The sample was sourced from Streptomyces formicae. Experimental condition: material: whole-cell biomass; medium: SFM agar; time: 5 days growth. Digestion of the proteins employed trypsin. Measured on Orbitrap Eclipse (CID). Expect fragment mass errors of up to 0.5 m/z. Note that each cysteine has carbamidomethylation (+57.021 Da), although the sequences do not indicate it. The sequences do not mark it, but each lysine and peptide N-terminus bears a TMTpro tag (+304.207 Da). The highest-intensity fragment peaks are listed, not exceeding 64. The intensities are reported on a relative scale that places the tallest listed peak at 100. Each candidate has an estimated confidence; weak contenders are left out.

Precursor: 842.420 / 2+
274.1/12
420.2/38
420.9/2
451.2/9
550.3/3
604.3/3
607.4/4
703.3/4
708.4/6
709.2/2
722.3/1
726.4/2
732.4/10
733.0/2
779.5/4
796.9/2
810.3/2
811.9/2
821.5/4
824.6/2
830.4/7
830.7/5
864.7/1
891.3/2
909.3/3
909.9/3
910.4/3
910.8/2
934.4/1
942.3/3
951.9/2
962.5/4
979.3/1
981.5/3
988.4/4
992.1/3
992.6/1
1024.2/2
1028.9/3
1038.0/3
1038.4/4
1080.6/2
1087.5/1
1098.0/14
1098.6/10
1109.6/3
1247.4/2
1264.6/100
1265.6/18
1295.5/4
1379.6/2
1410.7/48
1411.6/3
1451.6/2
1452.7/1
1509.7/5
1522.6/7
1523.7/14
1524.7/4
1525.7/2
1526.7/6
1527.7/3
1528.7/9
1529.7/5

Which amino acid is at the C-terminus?
R = arginine.

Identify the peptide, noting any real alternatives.
1. DPSVCVFGEDVR (high)

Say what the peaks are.
274.1 y2 | 420.2 b1 | 604.3 b3 | 703.3 b4 | 821.5 y7 | 962.5 b6 | 981.5 y8 | 1109.6 b7 | 1264.6 y11 | 1265.6 y11 13C | 1295.5 b9 | 1410.7 b10 | 1411.6 b10 13C | 1509.7 b11

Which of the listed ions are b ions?
b1, b3, b4, b6, b7, b9, b10 and b11.

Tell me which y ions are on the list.
y2, y7, y8 and y11.

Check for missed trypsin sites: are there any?
No missed sites.

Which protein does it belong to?
Acetoin dehydrogenase E1 component beta-subunit (KY5_0305, A0A291Q1C3), residues 21 to 32.